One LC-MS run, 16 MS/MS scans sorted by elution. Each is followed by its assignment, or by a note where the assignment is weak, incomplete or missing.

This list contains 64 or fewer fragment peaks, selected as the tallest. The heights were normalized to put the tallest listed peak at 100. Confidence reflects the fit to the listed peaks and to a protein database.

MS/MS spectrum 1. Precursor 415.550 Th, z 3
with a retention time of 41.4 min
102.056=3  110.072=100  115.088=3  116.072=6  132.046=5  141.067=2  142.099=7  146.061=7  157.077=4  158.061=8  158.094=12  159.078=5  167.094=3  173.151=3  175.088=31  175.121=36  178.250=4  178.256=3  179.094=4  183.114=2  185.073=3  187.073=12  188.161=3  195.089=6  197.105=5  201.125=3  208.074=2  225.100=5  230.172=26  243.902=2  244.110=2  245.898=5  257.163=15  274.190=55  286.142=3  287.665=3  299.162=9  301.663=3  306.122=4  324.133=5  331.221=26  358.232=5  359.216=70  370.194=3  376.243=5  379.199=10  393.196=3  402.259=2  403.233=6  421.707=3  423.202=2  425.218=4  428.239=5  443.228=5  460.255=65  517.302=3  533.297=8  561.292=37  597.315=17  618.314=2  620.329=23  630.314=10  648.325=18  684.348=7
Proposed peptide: (+229.16)-EW(+15.99)SHGEVR
Probability correct: 90%
Stretches of unproven order: none
Explained peaks: 110.072 immonium H; 359.216 b1; 460.255 y4; 274.190 y2; 561.292 b2; 175.121 y1; 331.221 a1; 230.172 intact tag; 620.329 a3; 648.325 b3; 597.315 y5; 257.163 y2-NH3; 158.094 y1-NH3; 187.073 internal-GE; 630.314 b3-H2O; 299.162 y5++; 533.297 a2; 684.348 y6; 195.089 internal-HG; 403.233 y3; 197.105 internal-SH-CO; 443.228 y4-NH3; 225.100 internal-SH; 324.133 internal-HGE; 159.078 internal-GE-CO; 306.122 internal-HGE-H2O; 102.056 immonium E; 421.707 b5++; 393.196 b4++; 167.094 internal-HG-CO; 286.142 internal-GEV; 423.202 internal-HGEV

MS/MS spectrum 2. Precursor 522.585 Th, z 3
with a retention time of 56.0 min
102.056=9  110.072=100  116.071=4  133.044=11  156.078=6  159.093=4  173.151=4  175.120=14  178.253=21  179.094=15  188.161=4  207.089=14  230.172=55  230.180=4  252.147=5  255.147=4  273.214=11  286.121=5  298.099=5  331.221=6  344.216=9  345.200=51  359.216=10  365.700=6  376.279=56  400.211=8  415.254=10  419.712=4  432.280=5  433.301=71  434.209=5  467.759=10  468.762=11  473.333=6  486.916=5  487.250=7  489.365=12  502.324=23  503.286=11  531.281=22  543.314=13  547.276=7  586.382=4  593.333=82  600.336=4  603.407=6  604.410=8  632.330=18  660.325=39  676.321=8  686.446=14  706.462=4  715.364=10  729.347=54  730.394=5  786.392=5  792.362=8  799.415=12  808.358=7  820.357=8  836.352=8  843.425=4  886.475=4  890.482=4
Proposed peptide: (+229.16)-DW(+15.99)EC(+57.02)HC(+57.02)GK(+229.16)
Probability correct: 70%
Explained peaks: 110.072 immonium H; 593.333 y3; 433.301 y2; 376.279 y1; 230.172 intact tag; 345.200 b1; 133.044 immonium C(cam); 102.056 immonium E; 676.321 b3; 836.352 b4; 808.358 a4; 547.276 b2; 365.700 y4++; 730.394 y4; 298.099 internal-C(+57.02)H; 159.093 immonium W

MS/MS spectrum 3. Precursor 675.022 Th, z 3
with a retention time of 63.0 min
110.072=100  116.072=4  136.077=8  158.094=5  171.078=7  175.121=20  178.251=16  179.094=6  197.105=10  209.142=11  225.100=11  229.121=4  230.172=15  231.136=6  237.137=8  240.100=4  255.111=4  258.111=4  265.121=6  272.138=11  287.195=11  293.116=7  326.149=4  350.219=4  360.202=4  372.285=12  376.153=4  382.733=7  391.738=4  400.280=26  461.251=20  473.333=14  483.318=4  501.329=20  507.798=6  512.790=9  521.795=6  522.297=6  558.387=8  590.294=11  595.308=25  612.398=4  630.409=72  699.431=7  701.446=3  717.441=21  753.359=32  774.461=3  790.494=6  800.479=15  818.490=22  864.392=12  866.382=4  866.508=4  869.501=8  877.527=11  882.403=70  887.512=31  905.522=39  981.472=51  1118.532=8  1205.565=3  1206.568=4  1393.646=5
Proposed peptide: unknown

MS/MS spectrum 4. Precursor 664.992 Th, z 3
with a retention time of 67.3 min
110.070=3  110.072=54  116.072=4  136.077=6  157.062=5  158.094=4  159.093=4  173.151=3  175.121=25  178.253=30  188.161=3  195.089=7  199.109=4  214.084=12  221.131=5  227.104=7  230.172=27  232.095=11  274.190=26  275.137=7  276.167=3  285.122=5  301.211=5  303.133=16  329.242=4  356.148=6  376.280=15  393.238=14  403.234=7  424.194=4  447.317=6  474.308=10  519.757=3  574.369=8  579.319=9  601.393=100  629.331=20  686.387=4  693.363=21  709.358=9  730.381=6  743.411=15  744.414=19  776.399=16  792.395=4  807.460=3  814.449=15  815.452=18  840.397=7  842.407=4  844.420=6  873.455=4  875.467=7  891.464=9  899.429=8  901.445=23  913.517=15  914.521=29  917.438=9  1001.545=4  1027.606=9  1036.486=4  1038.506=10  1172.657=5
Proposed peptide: none found

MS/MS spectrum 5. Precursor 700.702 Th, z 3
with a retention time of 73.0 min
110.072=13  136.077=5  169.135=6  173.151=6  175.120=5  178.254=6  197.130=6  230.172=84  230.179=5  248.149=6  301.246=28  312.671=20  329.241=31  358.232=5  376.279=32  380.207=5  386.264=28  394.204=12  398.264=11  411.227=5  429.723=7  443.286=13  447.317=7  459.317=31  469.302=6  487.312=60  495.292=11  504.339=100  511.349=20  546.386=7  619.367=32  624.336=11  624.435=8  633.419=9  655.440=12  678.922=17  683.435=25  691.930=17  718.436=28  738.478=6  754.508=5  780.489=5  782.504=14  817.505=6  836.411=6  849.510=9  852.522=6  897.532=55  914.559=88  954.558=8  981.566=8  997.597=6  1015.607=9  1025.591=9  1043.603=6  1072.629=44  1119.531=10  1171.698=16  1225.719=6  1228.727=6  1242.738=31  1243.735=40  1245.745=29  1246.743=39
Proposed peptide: (+229.16)-PAIINGGEPGEHPYTYR
Probability correct: 85%
Stretches of unproven order: P1-A2, P9-E11, H12-Y16
Explained peaks: 230.172 intact tag; 511.349 b3; 110.072 immonium H; 398.264 b2; 1119.531 y9; 624.435 b4; 981.566 b8; 852.522 b7; 738.478 b5; 836.411 y6; 136.077 immonium Y; 175.120 y1

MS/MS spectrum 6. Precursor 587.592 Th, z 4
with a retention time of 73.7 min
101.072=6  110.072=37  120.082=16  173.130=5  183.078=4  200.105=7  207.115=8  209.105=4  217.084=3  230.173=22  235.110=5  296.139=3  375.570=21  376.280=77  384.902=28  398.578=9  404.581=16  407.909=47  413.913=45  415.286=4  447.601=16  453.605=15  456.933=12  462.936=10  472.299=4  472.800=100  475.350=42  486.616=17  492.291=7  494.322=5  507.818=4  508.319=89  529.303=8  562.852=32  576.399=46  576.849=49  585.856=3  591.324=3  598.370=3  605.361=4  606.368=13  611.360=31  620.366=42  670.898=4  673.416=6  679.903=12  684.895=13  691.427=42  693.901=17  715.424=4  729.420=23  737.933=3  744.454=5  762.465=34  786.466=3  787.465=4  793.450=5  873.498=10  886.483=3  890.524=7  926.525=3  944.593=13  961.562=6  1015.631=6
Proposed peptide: (+229.16)-LK(+229.16)EDAHSFAQADTVK(+229.16)
Probability correct: 99%
Stretches of unproven order: L1-E3
Explained peaks: 472.800 b4++; 508.319 b5++; 376.280 y1; 576.849 b6++; 576.399 y3; 413.913 b7+++; 620.366 b7++; 691.427 y4; 475.350 y2; 110.072 immonium H; 762.465 y5; 611.360 b7-H2O++; 384.902 b6+++; 729.420 b9++; 230.173 intact tag; 486.616 b9+++; 693.901 b8++; 120.082 immonium F; 684.895 b8-H2O++; 944.593 b4; 462.936 b8+++; 873.498 y6-NH3; 529.303 b10+++; 207.115 internal-SF-CO; 890.524 y6; 200.105 internal-AQ; 1015.631 b5; 673.416 y4-H2O; 101.072 immonium Q; 961.562 y7; 744.454 y5-H2O; 793.450 b10++; 235.110 internal-SF; 209.105 internal-AH; 415.286 b3++; 591.324 b12+++; 296.139 internal-AHS; 217.084 internal-DT; 886.483 b12++

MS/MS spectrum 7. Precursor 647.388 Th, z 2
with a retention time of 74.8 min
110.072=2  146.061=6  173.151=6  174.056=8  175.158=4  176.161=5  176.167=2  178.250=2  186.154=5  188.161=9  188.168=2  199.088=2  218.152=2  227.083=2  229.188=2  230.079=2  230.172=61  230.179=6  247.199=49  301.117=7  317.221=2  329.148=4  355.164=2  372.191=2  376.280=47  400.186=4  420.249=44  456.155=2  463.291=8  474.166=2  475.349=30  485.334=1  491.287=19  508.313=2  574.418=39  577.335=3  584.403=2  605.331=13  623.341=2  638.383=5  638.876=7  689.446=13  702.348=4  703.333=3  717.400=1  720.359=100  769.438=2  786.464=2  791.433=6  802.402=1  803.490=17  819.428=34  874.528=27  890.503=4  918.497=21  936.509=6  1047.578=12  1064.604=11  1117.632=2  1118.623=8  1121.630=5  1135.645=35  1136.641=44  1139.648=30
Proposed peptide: (+229.16)-W(+3.99)ANDVVK(+229.16)
Probability correct: 90%
Stretches of unproven order: none
Explained peaks: 720.359 b4; 230.172 intact tag; 376.280 y1; 420.249 b1; 574.418 y3; 819.428 b5; 475.349 y2; 874.528 y6; 918.497 b6; 491.287 b2; 803.490 y5; 605.331 b3; 689.446 y4; 463.291 a2; 638.876 p-NH3++; 301.117 internal-AND; 791.433 a5; 638.383 p-H2O++; 400.186 internal-ANDV; 890.503 a6; 702.348 b4-H2O; 329.148 internal-NDV; 577.335 a3; 703.333 b4-NH3; 230.079 internal-ND; 786.464 y5-NH3; 802.402 b5-NH3

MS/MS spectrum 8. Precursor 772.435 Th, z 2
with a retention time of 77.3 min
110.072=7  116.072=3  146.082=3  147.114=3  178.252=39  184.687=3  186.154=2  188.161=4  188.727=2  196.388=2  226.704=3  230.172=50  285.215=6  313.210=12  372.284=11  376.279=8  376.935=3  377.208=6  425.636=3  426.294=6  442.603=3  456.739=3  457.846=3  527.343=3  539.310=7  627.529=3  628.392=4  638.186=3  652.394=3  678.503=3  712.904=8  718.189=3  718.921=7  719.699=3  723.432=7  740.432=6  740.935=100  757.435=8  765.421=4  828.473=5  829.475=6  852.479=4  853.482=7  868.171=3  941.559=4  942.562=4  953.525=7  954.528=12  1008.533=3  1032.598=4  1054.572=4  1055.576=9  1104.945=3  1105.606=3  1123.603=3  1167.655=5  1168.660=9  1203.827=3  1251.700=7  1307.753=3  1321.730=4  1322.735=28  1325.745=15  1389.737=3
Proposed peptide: (+229.16)-M(+15.99)ITTEAIM(+31.99)K(+229.16)
Probability correct: 40%
Explained peaks: 230.172 intact tag; 376.279 y1; 757.435 b5-CH4SO; 953.525 y6; 723.432 y4; 539.310 y2; 740.432 p-CH4SO++; 377.208 b1; 426.294 b2-CH4SO; 828.473 b6-CH4SO; 1167.655 y8; 1054.572 y7; 942.562 b7-CH4SO 13C; 941.559 b7-CH4SO; 852.479 y5; 628.392 b4-CH4SO; 527.343 b3-CH4SO; 652.394 y3

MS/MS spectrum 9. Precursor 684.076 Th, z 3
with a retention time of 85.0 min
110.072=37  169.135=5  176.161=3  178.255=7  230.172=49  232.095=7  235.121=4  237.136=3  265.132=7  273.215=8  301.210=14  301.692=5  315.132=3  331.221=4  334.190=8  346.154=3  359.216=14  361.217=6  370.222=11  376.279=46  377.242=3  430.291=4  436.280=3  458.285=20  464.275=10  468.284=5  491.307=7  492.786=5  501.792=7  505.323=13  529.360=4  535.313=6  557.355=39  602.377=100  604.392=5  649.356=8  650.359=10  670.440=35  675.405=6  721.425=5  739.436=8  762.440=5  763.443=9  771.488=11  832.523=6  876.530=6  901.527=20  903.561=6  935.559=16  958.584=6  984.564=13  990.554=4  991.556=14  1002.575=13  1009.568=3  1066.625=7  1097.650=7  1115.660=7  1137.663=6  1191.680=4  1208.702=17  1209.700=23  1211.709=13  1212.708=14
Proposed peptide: no confident match

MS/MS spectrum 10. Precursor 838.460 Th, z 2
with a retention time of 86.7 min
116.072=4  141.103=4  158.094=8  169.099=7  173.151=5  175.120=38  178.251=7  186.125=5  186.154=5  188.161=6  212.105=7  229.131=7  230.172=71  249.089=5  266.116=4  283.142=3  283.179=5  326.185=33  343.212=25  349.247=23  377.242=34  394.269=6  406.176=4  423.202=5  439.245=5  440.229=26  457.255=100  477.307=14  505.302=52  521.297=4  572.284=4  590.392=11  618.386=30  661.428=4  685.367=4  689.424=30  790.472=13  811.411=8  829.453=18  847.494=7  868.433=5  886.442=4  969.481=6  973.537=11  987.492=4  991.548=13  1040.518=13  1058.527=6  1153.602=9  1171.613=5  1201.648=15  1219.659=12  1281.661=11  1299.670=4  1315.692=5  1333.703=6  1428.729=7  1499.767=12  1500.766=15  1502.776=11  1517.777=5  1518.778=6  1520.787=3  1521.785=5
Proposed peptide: not identified

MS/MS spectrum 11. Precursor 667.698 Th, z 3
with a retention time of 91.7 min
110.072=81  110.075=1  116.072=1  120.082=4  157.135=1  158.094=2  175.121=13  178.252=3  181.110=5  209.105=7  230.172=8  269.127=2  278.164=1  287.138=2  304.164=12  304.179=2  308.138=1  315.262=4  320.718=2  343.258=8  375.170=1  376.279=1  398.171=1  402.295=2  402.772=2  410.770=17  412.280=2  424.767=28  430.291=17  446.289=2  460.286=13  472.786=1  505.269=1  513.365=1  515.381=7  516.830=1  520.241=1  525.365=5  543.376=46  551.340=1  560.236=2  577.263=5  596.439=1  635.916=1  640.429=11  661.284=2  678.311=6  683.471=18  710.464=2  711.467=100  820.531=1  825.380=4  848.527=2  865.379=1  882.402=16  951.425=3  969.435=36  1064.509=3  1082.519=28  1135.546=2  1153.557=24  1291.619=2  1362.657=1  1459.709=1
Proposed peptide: (+229.16)-LSLPAHALSGFTGSEER
Probability correct: 99%
Stretches of unproven order: S14-E15
Explained peaks: 711.467 b5; 110.072 immonium H; 543.376 b3; 969.435 y9; 1082.519 y10; 424.767 b6++; 1153.557 y11; 683.471 a5; 430.291 b2; 882.402 y8; 175.121 y1; 460.286 b7++; 304.164 y2; 640.429 b4; 230.172 intact tag; 343.258 b1; 209.105 internal-AH; 515.381 a3; 678.311 y6; 577.263 y5; 525.365 b3-H2O; 181.110 internal-AH-CO; 825.380 y7; 120.082 immonium F; 315.262 a1; 1064.509 y10-H2O; 951.425 y9-H2O; 158.094 y1-NH3; 412.280 b2-H2O; 287.138 y2-NH3; 1135.546 y11-H2O; 848.527 b6; 661.284 y6-NH3; 402.295 a2; 560.236 y5-NH3; 820.531 a6; 520.241 y4; 551.340 b9-H2O++; 865.379 y8-NH3; 516.830 b8++

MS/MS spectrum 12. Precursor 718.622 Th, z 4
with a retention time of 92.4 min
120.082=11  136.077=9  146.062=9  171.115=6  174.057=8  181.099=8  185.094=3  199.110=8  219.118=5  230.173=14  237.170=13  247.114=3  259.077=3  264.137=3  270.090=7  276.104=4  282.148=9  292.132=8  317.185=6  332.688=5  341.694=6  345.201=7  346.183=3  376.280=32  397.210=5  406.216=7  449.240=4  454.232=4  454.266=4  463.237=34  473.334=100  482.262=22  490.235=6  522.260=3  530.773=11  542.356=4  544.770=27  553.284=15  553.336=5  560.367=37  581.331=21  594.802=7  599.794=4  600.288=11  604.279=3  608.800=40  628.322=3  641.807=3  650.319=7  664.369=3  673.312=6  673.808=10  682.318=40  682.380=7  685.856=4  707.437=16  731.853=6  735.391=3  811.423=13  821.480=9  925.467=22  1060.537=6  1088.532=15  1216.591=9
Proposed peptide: (+229.16)-DHVTENYQM(+15.99)VVPTTW(+3.99)NFSPK(+229.16)
Probability correct: 85%
Stretches of unproven order: V11-W15
Explained peaks: 473.334 y2; 608.800 b8++; 682.318 b9++; 560.367 y3; 463.237 b6++; 376.280 y1; 544.770 b7++; 482.262 b2; 925.467 b6; 581.331 b3; 707.437 y4; 1088.532 b7; 230.173 intact tag; 237.170 y2++; 811.423 b5; 600.288 b8-NH3++; 120.082 immonium F; 673.808 b9-NH3++; 1216.591 b8; 821.480 y5; 136.077 immonium Y; 199.110 internal-PT; 292.132 internal-YQ; 181.099 internal-PT-H2O; 682.380 b4; 345.201 b1; 406.216 b5++; 673.312 b9-H2O++; 490.235 internal-PTTW(+3.99); 171.115 internal-PT-CO; 1060.537 a7; 341.694 b4++; 731.853 b10++; 219.118 internal-M(+15.99)V-CO; 332.688 b4-H2O++; 553.336 a3; 397.210 b5-H2O++; 276.104 internal-QM(+15.99); 454.232 b6-H2O++; 454.266 a2; 599.794 b8-H2O++; 542.356 y3-H2O; 604.279 internal-PTTW(+3.99)N; 247.114 internal-M(+15.99)V; 346.183 internal-M(+15.99)VV; 185.094 internal-SP; 264.137 internal-YQ-CO; 664.369 b4-H2O

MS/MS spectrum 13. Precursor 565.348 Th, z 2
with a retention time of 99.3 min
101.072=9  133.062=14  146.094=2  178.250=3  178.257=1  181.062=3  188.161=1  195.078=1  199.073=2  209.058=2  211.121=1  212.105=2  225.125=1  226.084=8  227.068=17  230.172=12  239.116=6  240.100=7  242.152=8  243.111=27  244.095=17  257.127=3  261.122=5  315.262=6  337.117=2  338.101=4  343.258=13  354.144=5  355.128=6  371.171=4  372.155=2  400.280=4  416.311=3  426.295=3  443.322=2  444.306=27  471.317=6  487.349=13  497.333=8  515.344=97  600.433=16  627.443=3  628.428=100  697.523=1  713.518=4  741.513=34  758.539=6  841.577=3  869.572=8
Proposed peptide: (+229.16)-LTAILQQN
Probability correct: 99%
Stretches of unproven order: none
Explained peaks: 628.428 b4; 515.344 b3; 741.513 b5; 243.111 y2-H2O; 444.306 b2; 244.095 y2-NH3; 600.433 a4; 133.062 y1; 343.258 b1; 487.349 a3; 230.172 intact tag; 101.072 immonium Q; 869.572 b6; 242.152 internal-LQ; 497.333 b3-H2O; 315.262 a1; 261.122 y2; 371.171 y3-H2O; 713.518 a5; 257.127 internal-QQ; 416.311 a2; 426.295 b2-H2O; 841.577 a6; 372.155 y3-NH3

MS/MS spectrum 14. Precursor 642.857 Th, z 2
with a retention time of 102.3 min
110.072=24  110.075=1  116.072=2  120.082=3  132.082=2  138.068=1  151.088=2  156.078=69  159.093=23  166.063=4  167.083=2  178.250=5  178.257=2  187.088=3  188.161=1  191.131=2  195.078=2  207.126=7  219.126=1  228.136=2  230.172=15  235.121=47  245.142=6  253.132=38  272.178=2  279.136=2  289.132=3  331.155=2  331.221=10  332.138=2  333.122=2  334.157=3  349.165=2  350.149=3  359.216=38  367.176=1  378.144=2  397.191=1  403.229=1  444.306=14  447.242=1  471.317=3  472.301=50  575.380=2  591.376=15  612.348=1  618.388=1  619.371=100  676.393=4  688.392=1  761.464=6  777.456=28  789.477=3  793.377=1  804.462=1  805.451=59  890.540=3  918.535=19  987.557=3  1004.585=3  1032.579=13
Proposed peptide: (+229.16)-EIFWINPH
Probability correct: 99%
Stretches of unproven order: none
Explained peaks: 619.371 b3; 156.078 y1; 805.451 b4; 472.301 b2; 235.121 y2-H2O; 359.216 b1; 253.132 y2; 777.456 a4; 110.072 immonium H; 159.093 immonium W; 918.535 b5; 591.376 a3; 230.172 intact tag; 444.306 a2; 1032.579 b6; 331.221 a1; 120.082 immonium F; 890.540 a5; 350.149 y3-NH3; 1004.585 a6; 334.157 internal-FW; 349.165 y3-H2O; 228.136 internal-IN; 447.242 internal-IFW; 138.068 y1-H2O; 367.176 y3

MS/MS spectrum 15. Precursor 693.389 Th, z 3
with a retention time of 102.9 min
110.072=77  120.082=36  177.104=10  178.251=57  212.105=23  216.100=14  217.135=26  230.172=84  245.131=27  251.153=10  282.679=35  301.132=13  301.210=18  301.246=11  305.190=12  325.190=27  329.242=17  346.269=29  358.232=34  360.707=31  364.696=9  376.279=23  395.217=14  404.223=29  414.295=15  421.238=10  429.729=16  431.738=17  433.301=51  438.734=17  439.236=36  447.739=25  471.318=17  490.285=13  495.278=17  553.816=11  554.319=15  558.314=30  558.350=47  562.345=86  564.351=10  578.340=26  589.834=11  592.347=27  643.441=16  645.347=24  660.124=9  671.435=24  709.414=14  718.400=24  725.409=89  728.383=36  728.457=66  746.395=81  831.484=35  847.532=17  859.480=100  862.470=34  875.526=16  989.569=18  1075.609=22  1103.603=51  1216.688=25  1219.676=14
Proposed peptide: (+229.16)-VGGDSTLPFLH(+15.99)FEGK(+229.16)
Probability correct: 70%
Explained peaks: 859.480 b7; 562.345 y3; 230.172 intact tag; 746.395 b6; 110.072 immonium H; 433.301 y2; 1103.603 b9; 728.383 b6-H2O; 120.082 immonium F; 831.484 a7; 862.470 y5; 558.314 b4; 1216.688 b10; 645.347 b5; 718.400 a6; 376.279 y1; 1075.609 a9; 431.738 y5++; 329.242 b1; 1219.676 y8; 709.414 y4; 301.246 a1

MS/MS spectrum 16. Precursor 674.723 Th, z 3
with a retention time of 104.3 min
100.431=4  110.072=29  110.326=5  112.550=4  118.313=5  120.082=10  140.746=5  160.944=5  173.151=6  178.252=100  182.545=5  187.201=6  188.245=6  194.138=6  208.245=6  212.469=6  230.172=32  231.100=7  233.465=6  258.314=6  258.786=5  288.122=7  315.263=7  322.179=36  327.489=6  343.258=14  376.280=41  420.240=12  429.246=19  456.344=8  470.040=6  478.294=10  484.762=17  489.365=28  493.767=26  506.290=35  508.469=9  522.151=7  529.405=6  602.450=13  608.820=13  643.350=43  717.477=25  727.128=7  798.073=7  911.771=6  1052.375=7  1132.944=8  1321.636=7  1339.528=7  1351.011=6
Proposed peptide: (+229.16)-M(+31.99)IHITEFTADLIK(+229.16)
Probability correct: 90%
Stretches of unproven order: M1-I2, I4-T5, F7-A9
Explained peaks: 643.350 b3; 376.280 y1; 322.179 b3++; 506.290 b2; 230.172 intact tag; 110.072 immonium H; 489.365 y2; 493.767 b6++; 717.477 y4; 429.246 b5++; 484.762 b6-H2O++; 602.450 y3; 608.820 b8-H2O++; 420.240 b5-H2O++; 478.294 a2; 120.082 immonium F; 231.100 internal-TE; 288.122 internal-TAD

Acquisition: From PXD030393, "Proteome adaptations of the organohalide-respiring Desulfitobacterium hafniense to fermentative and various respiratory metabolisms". The sample was prepared from Desulfitobacterium hafniense DCB-2. Recorded for this sample: strain: DCB-2; material: cells; extract: OFF-Gel peptide fraction; fraction: 05. enzyme=trypsin. The measurements used Orbitrap Fusion Lumos as the mass spectrometer and HCD for fragmentation.